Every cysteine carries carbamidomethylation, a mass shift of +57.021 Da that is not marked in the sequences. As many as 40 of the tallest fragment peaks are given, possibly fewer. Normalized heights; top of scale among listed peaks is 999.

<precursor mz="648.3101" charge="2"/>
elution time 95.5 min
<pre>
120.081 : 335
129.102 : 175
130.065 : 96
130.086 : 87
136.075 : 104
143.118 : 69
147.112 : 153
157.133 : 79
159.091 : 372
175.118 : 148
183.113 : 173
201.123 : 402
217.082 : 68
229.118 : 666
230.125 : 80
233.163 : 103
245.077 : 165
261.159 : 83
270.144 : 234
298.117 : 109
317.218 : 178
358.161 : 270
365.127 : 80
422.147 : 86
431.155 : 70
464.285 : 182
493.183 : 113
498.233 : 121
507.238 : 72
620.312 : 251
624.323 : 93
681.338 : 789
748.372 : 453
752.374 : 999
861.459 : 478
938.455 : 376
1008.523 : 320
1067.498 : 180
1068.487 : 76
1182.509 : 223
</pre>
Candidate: LDEWAGCFGIK
Confidence: 99%
Chemical formula: C59H86N14O17S; Error: +3.1 ppm; Intensity explained: 63%; Cleavages seen: 8 of 10; Peptide ends: one end was not made by the enzyme
Assigned peaks: 120.081 -> imm F, 129.102 -> y1-H2O, 130.086 -> y1-NH3, 147.112 -> y1, 159.091 -> imm W, 201.123 -> a2, 217.082 -> DE-CO internal, 229.118 -> b2, 245.077 -> DE internal, 317.218 -> y3, 358.161 -> b3, 365.127 -> GCF internal, 422.147 -> GCFG internal, 431.155 -> DEW internal, 464.285 -> y4, 624.323 -> y5, 681.338 -> y6, 752.374 -> y7, 938.455 -> y8, 1067.498 -> y9

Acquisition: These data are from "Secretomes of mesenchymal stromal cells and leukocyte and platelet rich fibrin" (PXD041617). The sample was sourced from Homo sapiens. Experimental condition: material: L-PRF conditioned medium; extract: conditioned medium, 3 kDa ultrafiltration. Cleavage enzyme: trypsin. Recorded with HCD fragmentation (instrument: LTQ Orbitrap Elite).